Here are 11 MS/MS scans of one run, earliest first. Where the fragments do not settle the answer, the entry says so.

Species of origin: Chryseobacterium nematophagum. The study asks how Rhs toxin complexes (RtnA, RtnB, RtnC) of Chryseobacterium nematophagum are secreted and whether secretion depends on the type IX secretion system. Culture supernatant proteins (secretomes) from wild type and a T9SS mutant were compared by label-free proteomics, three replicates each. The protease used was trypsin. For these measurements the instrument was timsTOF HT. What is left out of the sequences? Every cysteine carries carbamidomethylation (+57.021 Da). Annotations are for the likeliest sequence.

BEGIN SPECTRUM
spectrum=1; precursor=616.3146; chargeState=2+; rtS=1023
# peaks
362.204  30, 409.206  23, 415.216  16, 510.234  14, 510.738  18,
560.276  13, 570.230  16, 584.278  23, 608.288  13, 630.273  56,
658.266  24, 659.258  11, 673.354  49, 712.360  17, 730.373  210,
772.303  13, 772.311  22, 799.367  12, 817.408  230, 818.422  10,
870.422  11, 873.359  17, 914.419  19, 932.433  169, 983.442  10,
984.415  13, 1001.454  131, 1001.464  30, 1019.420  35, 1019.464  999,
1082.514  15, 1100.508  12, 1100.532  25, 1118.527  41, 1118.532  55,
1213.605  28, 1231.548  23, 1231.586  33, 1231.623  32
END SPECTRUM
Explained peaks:
  362.204 y3
  409.206 y8²⁺
  415.216 b4
  510.234 y10²⁺
  510.738 y10²⁺ isotope
  673.354 y6
  712.360 y7-H2O
  730.373 y7
  817.408 y8
  870.422 b9
  914.419 y9-H2O
  932.433 y9
  1001.454 y10-H2O
  1019.464 y10
  1100.532 y11-H2O
  1118.532 y11
  1231.623 p
Proposed peptide: IVSDSGET(-18.01)VNTK
Probability correct: 55%
Also possible: IVSDSGE(-18.01)TVNTK - 30%

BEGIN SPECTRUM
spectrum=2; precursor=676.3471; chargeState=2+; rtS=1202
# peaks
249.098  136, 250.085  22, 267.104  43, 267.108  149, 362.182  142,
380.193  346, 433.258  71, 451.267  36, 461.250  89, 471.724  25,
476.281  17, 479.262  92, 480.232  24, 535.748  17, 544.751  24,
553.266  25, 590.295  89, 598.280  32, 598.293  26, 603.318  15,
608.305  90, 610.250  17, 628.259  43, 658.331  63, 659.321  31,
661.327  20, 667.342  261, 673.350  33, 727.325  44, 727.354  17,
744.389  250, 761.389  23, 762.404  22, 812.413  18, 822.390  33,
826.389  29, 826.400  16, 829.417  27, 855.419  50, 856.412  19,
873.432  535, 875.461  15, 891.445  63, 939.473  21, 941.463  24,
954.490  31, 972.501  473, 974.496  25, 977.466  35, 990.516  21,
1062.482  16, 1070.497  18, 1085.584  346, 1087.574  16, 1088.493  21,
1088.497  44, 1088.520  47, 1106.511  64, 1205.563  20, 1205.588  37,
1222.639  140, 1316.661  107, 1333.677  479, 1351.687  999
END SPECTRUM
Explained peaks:
  249.098 b2-H2O
  267.108 b2
  362.182 b3-H2O
  380.193 b3
  451.267 a4
  461.250 b4-H2O
  479.262 b4
  480.232 b9-H2O²⁺
  544.751 b10-H2O²⁺
  590.295 b5-H2O
  603.318 y11-NH3²⁺
  608.305 b5
  661.327 b6-H2O
  667.342 p-H2O²⁺
  673.350 y6
  744.389 y7
  855.419 y8-H2O
  856.412 y8-NH3
  873.432 y8
  954.490 y9-H2O
  972.501 y9
  977.466 b9
  1085.584 y10
  1088.497 b10-H2O
  1106.511 b10
  1205.588 b11
  1222.639 y11
  1351.687 p
Proposed peptide: EHLVEATNT(-18.01)EVK
Probability correct: 40%
Also possible: EHLVEAT(-18.01)NTEVK - 40%; EHLVEATNTE(-18.01)VK - 10%

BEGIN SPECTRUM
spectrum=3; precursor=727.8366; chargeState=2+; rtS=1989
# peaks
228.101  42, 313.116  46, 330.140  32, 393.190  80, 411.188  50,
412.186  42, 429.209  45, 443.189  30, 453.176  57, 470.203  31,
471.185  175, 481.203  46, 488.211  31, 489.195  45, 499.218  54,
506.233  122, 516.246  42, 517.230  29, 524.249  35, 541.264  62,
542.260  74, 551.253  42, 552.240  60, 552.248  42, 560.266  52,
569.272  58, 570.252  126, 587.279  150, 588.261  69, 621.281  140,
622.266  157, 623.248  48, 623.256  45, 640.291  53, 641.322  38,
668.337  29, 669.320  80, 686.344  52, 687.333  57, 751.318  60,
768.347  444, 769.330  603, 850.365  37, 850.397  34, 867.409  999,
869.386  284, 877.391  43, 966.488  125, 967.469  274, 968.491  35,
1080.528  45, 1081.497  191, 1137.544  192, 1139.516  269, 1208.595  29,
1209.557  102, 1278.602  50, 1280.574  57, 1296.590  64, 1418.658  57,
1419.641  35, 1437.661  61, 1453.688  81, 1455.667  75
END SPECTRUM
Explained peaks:
  228.101 b3-H2O
  330.140 internal SAGN
  393.190 y3
  470.203 b6-H2O
  471.185 b6-NH3
  488.211 b6
  560.266 y10-H2O²⁺
  569.272 y10²⁺
  570.252 b7-NH3
  587.279 b7
  621.281 y5
  668.337 b8-H2O
  669.320 b8-NH3
  686.344 b8
  751.318 y6-NH3
  768.347 y6
  850.397 y7-NH3
  867.409 y7
  966.488 y8
  1080.528 y9
  1137.544 y10
  1208.595 y11
  1278.602 y12-NH3
  1453.688 p
Proposed peptide: ASSAGNVVFNNSMR at M+1
Probability correct: 80%

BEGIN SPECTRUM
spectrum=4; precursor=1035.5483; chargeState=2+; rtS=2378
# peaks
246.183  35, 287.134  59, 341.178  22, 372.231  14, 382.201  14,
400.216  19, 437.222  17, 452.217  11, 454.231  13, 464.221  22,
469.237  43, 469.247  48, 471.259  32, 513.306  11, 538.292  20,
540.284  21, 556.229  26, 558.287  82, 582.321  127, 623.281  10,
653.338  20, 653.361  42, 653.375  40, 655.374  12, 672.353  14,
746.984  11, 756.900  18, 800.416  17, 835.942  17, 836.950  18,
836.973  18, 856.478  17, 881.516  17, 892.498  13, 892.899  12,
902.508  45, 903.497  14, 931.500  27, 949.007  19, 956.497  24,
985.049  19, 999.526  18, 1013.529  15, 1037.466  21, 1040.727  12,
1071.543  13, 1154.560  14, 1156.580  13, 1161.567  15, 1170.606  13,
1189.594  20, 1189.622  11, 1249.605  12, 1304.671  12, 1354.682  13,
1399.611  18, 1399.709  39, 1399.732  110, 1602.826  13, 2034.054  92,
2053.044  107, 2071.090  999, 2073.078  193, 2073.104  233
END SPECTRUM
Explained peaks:
  246.183 y2
  287.134 b3
  400.216 b4
  454.231 b5-NH3
  471.259 b5
  540.284 b6-H2O
  558.287 b6
  653.361 b7-H2O
  672.353 y6-NH3
  756.900 y14²⁺
  800.416 y15²⁺
  835.942 y16²⁺
  881.516 b9
  892.498 y17²⁺
  902.508 y8
  956.497 y18²⁺
  999.526 y9-H2O
  1189.594 y11
  1399.709 y13
Proposed peptide: TGQLASIPIGDN(+0.98)GRNSIEVK
Probability correct: 80%

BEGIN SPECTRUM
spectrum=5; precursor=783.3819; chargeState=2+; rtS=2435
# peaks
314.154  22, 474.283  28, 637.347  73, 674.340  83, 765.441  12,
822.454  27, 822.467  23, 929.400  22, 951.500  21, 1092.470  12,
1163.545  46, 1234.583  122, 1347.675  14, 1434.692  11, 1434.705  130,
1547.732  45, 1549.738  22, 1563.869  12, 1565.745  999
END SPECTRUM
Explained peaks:
  314.154 b3-H2O
  474.283 y3
  637.347 y4
  674.340 y11²⁺
  765.441 y5
  822.467 y6
  929.400 b9
  951.500 y7
  1092.470 b10
  1163.545 y9
  1234.583 y10
  1347.675 y11
  1434.705 y12
  1565.745 p
Proposed peptide: MSLAD(-18.01)DEGKYWLR
Probability correct: 45%
Also possible: MSLADD(-18.01)EGKYWLR - 45%

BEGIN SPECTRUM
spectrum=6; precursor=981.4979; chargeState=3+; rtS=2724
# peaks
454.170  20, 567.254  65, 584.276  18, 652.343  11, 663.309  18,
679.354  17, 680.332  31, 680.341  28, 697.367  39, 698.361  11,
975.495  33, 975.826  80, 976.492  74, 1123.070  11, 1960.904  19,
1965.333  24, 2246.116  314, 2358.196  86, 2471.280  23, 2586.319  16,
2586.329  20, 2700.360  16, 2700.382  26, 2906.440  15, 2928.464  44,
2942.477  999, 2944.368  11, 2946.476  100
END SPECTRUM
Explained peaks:
  454.170 b4-NH3
  567.254 b5-NH3
  584.276 b5
  679.354 b6-H2O
  680.332 b6-NH3
  697.367 b6
  975.495 p-H2O³⁺
  975.826 p-NH3³⁺
  1960.904 y17-H2O
  2246.116 y20
  2586.319 y23
  2700.360 y24
  2942.477 p
Proposed peptide: QNNNLIPGIATLYPHKYDIDANNQ(+0.98)SK
Probability correct: 15%
Also possible: QNNNLIPGIATLYPHKYDIDANNQSK at M+1 - 15%; QNNNLIPGIATLYPHKYDIDANN(+0.98)QSK - 15%; QNNNLIPGIATLYPHKYDIDAN(+0.98)NQSK - 10%

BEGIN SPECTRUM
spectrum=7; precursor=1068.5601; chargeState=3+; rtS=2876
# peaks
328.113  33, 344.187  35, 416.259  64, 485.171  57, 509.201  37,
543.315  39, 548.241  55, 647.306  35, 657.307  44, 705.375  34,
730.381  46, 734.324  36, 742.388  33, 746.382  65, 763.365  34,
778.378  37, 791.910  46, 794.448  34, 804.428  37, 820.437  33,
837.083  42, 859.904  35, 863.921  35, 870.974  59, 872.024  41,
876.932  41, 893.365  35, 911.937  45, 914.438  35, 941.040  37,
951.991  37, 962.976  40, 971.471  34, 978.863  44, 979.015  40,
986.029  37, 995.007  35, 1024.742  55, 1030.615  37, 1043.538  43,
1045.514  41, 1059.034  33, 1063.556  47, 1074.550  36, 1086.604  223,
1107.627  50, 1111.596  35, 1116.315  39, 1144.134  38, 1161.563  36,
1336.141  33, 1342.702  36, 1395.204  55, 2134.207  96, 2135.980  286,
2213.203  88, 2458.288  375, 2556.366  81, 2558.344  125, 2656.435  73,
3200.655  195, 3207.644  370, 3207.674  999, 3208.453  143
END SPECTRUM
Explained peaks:
  416.259 y3
  548.241 b5
  647.306 b6
  746.382 b7
  986.029 y18²⁺
  1086.604 y10
  2213.203 y20
  2458.288 y23
  2656.435 y25
Proposed peptide: VGDEFVVSSAKNIESVEVIDGSGRVVN(+0.98)QIR
Probability correct: 50%
Also possible: VGDEFVVSSAKNIESVEVIDGSGRVVNQ(+0.98)IR - 5%

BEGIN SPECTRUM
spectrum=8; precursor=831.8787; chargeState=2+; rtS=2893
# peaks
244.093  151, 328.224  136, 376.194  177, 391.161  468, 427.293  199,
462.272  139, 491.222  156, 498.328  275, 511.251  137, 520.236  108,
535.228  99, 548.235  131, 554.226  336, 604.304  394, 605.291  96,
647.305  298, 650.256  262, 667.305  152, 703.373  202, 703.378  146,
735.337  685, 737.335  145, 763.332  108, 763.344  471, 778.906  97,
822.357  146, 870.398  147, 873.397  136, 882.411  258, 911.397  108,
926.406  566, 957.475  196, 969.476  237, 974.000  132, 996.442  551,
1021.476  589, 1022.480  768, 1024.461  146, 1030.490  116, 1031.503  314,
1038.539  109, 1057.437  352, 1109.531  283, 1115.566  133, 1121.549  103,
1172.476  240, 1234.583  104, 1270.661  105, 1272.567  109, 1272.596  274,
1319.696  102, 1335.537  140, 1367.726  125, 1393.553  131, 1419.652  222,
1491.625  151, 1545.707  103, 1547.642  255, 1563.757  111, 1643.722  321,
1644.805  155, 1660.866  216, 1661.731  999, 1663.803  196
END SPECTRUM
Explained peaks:
  244.093 b2
  391.161 b3
  554.226 b4
  667.305 b5
  735.337 y7
  763.344 b6-H2O
  882.411 y8
  911.397 b7-NH3
  996.442 y9
  1109.531 y10
  1272.596 y11
  1419.652 y12
Proposed peptide: NEFYINFPSN(+0.98)TMGK
Probability correct: 80%

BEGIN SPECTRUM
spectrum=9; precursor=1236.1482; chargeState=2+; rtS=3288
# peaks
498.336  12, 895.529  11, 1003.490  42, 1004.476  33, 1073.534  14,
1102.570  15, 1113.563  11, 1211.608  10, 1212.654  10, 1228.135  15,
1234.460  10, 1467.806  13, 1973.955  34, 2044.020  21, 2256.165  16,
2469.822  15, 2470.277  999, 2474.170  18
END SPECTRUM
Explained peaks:
  498.336 b5
  1003.490 y8
  1102.570 y9
  1113.563 b11
  1467.806 b15
  2044.020 y19
  2256.165 y21
Proposed peptide: TLIVAPQ(+0.98)TAGCVGVVPMQCLQVK at M+1
Probability correct: 55%

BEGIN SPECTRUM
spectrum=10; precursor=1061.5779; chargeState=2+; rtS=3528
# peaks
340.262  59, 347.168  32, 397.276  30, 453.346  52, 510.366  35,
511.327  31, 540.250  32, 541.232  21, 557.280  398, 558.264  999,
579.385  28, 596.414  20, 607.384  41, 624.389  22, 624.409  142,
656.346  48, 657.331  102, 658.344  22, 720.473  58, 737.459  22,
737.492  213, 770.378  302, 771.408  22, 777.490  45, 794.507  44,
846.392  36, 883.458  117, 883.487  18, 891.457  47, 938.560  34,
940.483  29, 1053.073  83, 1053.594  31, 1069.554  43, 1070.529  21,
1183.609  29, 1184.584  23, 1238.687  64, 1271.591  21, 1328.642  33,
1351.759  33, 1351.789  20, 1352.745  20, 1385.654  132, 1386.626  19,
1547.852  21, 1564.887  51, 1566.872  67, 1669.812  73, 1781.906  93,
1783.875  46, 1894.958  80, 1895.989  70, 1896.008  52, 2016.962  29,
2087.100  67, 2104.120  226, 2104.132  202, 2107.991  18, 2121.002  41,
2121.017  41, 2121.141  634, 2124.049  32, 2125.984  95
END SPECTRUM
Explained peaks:
  340.262 b3
  347.168 y3
  453.346 b4
  510.366 b5
  541.232 y5-NH3
  558.264 y5
  596.414 a6
  607.384 b6-NH3
  624.409 b6
  657.331 y6
  720.473 b7-NH3
  737.492 b7
  777.490 b8-NH3
  794.507 b8
  938.560 b10
  1053.073 p-NH3²⁺
  1070.529 y9
  1184.584 y10
  1238.687 b12
  1271.591 y11
  1328.642 y12
  1351.759 b13
  1385.654 y13
  1547.852 b15-NH3
  1564.887 b15
  1669.812 y16
  1895.989 y18
Proposed peptide: IIILGNLGGSNWINVPNN(+0.98)GR
Probability correct: 65%
Also possible: IIILGNLGGSN(+0.98)WINVPNNGR - 30%

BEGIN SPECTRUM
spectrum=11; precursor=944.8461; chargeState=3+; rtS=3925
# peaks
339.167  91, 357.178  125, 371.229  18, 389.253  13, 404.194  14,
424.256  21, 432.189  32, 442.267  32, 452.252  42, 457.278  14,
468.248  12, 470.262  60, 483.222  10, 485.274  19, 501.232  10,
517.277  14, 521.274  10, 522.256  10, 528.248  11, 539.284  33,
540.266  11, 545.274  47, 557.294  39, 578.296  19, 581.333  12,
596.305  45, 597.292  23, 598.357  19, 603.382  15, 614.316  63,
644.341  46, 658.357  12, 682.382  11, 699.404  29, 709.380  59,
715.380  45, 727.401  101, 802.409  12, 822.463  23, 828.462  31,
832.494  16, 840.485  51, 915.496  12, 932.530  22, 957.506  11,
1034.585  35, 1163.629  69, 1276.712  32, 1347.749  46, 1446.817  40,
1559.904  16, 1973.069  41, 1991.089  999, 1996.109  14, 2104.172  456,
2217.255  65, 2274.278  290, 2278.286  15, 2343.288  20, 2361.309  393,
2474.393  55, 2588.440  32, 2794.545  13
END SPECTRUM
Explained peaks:
  339.167 b3-H2O
  357.178 b3
  371.229 internal LSGI
  389.253 y3
  442.267 a4
  452.252 b4-H2O
  457.278 internal TINK
  470.262 b4
  539.284 b5-H2O
  540.266 b5-NH3
  557.294 b5
  596.305 b6-H2O
  597.292 b6-NH3
  603.382 y5
  614.316 b6
  699.404 a7
  727.401 b7
  832.494 y7
  840.485 b8
  1034.585 y9
  1163.629 y10
  1276.712 y11
  1347.749 y12
  1446.817 y13
  1559.904 y14
Proposed peptide: EINLSGIIPGN(+0.98)YIVAIETTTQTINKK at M+1
Probability correct: 75%